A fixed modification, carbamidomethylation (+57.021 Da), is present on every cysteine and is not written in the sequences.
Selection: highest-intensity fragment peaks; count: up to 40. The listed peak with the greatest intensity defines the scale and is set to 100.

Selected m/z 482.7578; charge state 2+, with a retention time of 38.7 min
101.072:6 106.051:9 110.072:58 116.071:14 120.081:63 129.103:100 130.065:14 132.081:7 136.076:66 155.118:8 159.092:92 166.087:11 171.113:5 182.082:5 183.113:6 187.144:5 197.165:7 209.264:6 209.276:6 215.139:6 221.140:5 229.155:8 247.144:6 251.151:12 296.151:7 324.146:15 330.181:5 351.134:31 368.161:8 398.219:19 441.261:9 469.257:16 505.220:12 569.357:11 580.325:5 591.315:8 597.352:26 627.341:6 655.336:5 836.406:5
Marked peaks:
182.08: y1
368.16: y2
505.22: y3
836.41: y6
597.35: b5
183.11: b2-NH3
330.18: b3-NH3
580.33: b5-NH3
569.36: a5
251.15: int LH
296.15: int HW-CO
324.15: int HW
398.22: int FLH
469.26: int AFLH
110.07: immonium H
120.08: immonium F
136.08: immonium Y
159.09: immonium W
Putative IDs:
  KAFLHWY - highly likely
Elemental formula: C50H65N11O9; Theoretical neutral mass: 963.4967 Da; Bond coverage: 4 of 6; Observed mass: 963.501 Da; Specificity: one end was not made by the enzyme

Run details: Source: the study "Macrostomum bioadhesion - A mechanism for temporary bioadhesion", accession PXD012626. The sample originates from Macrostomum lignano. The sample: strain: DV1; material: tail tissue; extract: deglycosylated. The enzyme used for digestion was Lys-N. Recorded with HCD fragmentation (instrument: Q Exactive).